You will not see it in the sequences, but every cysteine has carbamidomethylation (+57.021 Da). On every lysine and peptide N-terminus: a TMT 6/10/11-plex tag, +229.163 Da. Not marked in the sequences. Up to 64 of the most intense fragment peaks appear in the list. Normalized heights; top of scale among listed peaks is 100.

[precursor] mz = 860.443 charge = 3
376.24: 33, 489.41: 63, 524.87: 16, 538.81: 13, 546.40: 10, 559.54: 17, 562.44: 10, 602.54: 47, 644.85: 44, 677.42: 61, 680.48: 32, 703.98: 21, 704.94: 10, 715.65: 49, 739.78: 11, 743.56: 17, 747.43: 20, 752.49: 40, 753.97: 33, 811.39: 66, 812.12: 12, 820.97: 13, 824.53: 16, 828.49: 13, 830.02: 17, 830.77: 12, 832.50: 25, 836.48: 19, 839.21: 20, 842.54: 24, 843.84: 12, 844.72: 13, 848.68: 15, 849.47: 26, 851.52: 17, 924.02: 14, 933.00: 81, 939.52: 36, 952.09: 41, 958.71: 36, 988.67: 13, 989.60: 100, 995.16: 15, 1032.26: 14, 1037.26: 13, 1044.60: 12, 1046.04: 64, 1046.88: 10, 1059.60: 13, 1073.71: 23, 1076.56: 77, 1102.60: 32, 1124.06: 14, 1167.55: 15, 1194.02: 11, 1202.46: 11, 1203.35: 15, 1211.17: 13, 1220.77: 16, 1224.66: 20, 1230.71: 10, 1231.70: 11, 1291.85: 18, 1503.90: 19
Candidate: GQFN(deam)FDHPDAFDNELILK (0.95)
PTMs: deamidation on N4 | Calculated monoisotopic mass: 2578.3109 Da | Matched intensity: 71% | Cleavages seen: 15 of 17 | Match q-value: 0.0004 | Protein match: Uridine-cytidine kinase 2 (UCK2, Q9BZX2) | Location: 79-96 | Taxon: Homo sapiens | Order not fixed by the main ion series: G1-F3
Fragment annotation:
376.24: 33 = y1, 489.41: 63 = y2, 524.87: 16 = unassigned, 538.81: 13 = b7²⁺, 546.40: 10 = unassigned, 559.54: 17 = unassigned, 562.44: 10 = b3, 602.54: 47 = y3, 644.85: 44 = b9²⁺, 677.42: 61 = b4, 680.48: 32 = b10²⁺, 703.98: 21 = y10²⁺, 704.94: 10 = unassigned, 715.65: 49 = y4, 739.78: 11 = unassigned, 743.56: 17 = y11-H2O²⁺, 747.43: 20 = unassigned, 752.49: 40 = y11²⁺, 753.97: 33 = b11²⁺, 811.39: 66 = b12²⁺, 812.12: 12 = unassigned, 820.97: 13 = y12²⁺, 824.53: 16 = b5, 828.49: 13 = unassigned, 830.02: 17 = unassigned, 830.77: 12 = unassigned, 832.50: 25 = unassigned, 836.48: 19 = unassigned, 839.21: 20 = unassigned, 842.54: 24 = unassigned, 843.84: 12 = unassigned, 844.72: 13 = y5, 848.68: 15 = unassigned, 849.47: 26 = unassigned, 851.52: 17 = unassigned, 924.02: 14 = b14-H2O²⁺, 933.00: 81 = b14²⁺, 939.52: 36 = b6, 952.09: 41 = y14²⁺, 958.71: 36 = y6, 988.67: 13 = unassigned, 989.60: 100 = b15²⁺, 995.16: 15 = unassigned, 1032.26: 14 = unassigned, 1037.26: 13 = b16-H2O²⁺, 1044.60: 12 = unassigned, 1046.04: 64 = b16²⁺, 1046.88: 10 = unassigned, 1059.60: 13 = b7-NH3, 1073.71: 23 = y7, 1076.56: 77 = b7, 1102.60: 32 = b17²⁺, 1124.06: 14 = unassigned, 1167.55: 15 = unassigned, 1194.02: 11 = unassigned, 1202.46: 11 = unassigned, 1203.35: 15 = unassigned, 1211.17: 13 = unassigned, 1220.77: 16 = y8, 1224.66: 20 = unassigned, 1230.71: 10 = unassigned, 1231.70: 11 = unassigned, 1291.85: 18 = y9, 1503.90: 19 = y11

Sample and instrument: The sample comes from Homo sapiens. The sample: run type: fraction series; strain: Jurkat; material: cells; health: T-cell acute lymphoblastic leukemia cell line; time: 4 hours; tmt channels: vehicle (DMSO) x3, ALV1 1 µM, ALV2 1 µM; fraction: 11. The enzyme used for digestion was trypsin. The peptide ions were fragmented by CID; the mass spectrometer was Orbitrap Fusion Lumos. Fragment m/z values are accurate only to about 0.5.